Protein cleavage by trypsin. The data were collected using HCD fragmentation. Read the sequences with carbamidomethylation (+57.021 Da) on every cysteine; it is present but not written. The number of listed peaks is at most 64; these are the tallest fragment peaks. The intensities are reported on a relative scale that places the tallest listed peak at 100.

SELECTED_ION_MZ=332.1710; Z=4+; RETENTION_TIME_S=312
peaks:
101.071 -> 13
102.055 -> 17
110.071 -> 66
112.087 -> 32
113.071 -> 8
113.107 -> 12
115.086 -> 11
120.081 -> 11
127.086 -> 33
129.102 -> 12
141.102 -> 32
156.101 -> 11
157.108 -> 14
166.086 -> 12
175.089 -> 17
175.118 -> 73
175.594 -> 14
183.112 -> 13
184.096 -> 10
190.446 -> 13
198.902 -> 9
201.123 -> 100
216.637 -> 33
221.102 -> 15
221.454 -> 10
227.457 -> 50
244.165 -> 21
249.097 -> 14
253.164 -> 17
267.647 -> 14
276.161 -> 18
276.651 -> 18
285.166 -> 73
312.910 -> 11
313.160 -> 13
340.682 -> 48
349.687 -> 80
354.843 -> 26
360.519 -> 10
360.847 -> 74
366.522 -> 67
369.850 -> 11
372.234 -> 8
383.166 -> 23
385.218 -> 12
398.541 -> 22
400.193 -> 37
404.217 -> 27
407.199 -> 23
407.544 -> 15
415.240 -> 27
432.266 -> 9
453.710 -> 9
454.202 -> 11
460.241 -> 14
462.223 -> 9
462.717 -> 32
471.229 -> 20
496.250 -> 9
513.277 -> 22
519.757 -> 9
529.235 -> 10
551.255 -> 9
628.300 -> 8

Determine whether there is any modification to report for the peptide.
No, nothing to report.

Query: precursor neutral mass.
Subtract 1.00728 from the m/z and multiply the result by 4: 1324.655 Da.

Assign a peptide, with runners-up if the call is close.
{"DLRQDEHTRR": 0.99}

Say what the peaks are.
{"201.123": "a2", "349.687": "y5²⁺", "285.166": "y4²⁺", "175.118": "y1", "366.522": "y8³⁺", "110.071": "imm. H", "340.682": "y5-H2O²⁺", "400.193": "internal RQD", "216.637": "y3²⁺", "112.087": "imm. R-NH3", "462.717": "y7-NH3²⁺", "404.217": "y9³⁺", "415.240": "y3-NH3", "407.199": "y6²⁺", "513.277": "b4", "471.229": "y7²⁺", "276.651": "y4-NH3²⁺", "276.161": "y4-H2O²⁺", "102.055": "imm. E", "157.108": "y1-H2O", "190.446": "y4³⁺", "101.071": "imm. Q", "385.218": "b3", "529.235": "internal RQDE", "496.250": "b4-NH3", "432.266": "y3", "462.223": "y7-H2O²⁺", "628.300": "b5"}

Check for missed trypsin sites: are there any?
Total missed: 2 (after R3 and R9).

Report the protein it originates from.
Rho-related GTP-binding protein RhoC (RHOC, P08134), residues 120 to 129.

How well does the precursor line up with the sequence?
The mass error is -3.5 ppm, as the calculated m/z is 332.1722.

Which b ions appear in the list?
b3, b4 and b5.